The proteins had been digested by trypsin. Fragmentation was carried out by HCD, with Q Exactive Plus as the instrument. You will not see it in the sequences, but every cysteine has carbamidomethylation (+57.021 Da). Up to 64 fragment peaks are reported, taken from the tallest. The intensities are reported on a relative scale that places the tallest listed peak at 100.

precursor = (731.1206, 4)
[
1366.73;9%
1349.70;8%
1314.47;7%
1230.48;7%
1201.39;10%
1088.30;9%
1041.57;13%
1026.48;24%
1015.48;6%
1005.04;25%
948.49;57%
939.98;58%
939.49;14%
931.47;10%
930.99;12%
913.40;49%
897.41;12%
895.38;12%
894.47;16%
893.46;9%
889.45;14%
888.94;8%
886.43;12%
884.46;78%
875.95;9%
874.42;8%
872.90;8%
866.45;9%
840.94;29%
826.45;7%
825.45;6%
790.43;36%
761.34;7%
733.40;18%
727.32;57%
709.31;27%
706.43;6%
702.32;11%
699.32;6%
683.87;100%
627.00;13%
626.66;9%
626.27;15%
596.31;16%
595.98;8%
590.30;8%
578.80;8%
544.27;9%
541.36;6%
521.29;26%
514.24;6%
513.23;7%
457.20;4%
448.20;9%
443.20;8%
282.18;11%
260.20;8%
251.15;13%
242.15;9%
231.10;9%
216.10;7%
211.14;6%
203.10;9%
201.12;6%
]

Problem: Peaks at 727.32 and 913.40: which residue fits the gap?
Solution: The distance between the peaks is 186.08, which fits the residue mass of tryptophan (W), 186.08.

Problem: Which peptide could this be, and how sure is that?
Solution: HLCTNTWIQSTNVPIDIEEERPIR, probability 99%

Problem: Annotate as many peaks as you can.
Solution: y11++ (683.87); y15++ (884.46); y16-NH3++ (939.98); b6 (727.32); y16++ (948.49); b7 (913.40); y13++ (790.43); y14++ (840.94); b6-H2O (709.31); y8++ (521.29); y17++ (1005.04); b8 (1026.48); y12++ (733.40); b5 (626.27); y16-H2O++ (939.49); y8 (1041.57); b2 (251.15); b7-H2O (895.38); internal IQ (242.15); y11 (1366.73); b7-H2O++ (448.20); y15-NH3++ (875.95); y11-NH3 (1349.70); y9++ (578.80); internal TN (216.10); internal PI (211.14); y4 (541.36); a6 (699.32); b7++ (457.20)

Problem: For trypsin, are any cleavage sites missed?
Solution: No site was missed.